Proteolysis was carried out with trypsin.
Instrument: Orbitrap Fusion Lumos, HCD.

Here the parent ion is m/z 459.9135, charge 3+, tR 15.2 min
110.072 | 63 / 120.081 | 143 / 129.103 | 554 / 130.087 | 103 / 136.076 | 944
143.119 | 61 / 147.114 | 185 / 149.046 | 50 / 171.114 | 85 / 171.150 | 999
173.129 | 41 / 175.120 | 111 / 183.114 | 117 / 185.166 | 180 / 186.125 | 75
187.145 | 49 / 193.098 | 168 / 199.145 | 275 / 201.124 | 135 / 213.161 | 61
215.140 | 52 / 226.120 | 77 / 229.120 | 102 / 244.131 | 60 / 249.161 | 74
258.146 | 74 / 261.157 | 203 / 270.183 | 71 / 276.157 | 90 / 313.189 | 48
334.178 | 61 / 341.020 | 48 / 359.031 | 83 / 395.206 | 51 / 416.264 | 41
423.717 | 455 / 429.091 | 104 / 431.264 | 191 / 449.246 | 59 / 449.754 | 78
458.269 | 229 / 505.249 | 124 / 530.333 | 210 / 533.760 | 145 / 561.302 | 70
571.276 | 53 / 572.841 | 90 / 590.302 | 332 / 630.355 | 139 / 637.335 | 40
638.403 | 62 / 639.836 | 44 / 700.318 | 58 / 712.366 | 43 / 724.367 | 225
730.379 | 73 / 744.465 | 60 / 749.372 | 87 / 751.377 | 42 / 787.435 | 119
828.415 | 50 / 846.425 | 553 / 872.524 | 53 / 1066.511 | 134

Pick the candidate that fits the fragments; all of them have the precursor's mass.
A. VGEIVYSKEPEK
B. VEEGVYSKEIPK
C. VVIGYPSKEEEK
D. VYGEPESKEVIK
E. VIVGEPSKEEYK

The answer is C. Matched b and y ions per candidate: 4 for A, 3 for B, 11 for C, 2 for D and 6 for E.

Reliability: firm
What each peak is:
y1-H2O	129.103
y1-NH3	130.087
imm. Y	136.076
int(IG-CO)	143.119
y1	147.114
int(IG)	171.114
a2	171.150
int(VI-CO)	185.166
b2	199.145
int(VI)	213.161
y2-H2O	258.146
int(VIG)	270.183
y2	276.157
int(PSK)	313.189
int(IGY)	334.178
y7 2+	423.717
y8 2+	505.249
y9 2+	533.760
int(PSKEE)	571.276
y10 2+	590.302
y11 2+	639.836
int(PSKEEE)	700.318
y6	749.372
y7-H2O	828.415
y7	846.425
y9	1066.511